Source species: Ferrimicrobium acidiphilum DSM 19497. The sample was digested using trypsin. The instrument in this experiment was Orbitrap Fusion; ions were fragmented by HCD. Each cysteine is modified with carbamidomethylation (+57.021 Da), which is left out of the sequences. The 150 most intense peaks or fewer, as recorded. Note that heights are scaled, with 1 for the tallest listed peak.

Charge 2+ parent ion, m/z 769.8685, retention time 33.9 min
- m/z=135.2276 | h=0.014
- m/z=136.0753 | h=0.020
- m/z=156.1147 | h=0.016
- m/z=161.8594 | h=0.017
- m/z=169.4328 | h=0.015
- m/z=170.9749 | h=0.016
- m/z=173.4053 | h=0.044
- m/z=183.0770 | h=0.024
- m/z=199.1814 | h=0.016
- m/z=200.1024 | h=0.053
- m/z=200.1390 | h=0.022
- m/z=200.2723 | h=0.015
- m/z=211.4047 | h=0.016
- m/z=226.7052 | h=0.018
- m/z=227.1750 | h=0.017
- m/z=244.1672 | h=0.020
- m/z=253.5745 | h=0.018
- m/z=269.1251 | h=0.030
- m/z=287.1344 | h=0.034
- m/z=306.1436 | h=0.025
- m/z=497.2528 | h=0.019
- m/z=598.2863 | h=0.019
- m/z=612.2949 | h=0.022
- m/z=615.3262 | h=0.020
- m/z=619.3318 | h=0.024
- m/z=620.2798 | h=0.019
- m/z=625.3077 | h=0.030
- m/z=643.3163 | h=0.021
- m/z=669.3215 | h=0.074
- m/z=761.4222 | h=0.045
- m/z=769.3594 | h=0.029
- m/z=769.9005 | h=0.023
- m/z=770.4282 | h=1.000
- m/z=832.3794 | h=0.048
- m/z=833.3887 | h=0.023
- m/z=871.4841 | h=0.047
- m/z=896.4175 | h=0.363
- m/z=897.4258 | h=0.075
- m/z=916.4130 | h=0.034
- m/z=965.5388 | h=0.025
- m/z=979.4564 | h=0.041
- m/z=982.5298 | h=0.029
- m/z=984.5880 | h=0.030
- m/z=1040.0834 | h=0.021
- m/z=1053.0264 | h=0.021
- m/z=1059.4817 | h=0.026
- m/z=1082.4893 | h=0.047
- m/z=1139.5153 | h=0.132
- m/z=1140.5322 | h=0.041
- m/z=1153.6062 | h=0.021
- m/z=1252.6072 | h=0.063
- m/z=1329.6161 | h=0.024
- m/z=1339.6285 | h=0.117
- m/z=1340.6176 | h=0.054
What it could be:
1. AQSLGWPDAYAMTK (prob. 90%)
Mods: none
Calculated monoisotopic mass: 1537.7235 Da
Explained intensity: 34%
Protein: Short chain dehydrogenase (FEAC_14400, A0A0D8FU45)
Taxon: Ferrimicrobium acidiphilum
Measured neutral mass: 1537.722 Da
Identified fragments:
136.0753,imm(Y)
183.0770,b2-NH3
200.1024,b2
269.1251,b3-H2O
287.1344,b3
306.1436,int. AYA
615.3262,a6
625.3077,b6-H2O
643.3163,b6
896.4175,y8
897.4258,y8 isotope
1082.4893,y9
1139.5153,y10
1252.6072,y11
1339.6285,y12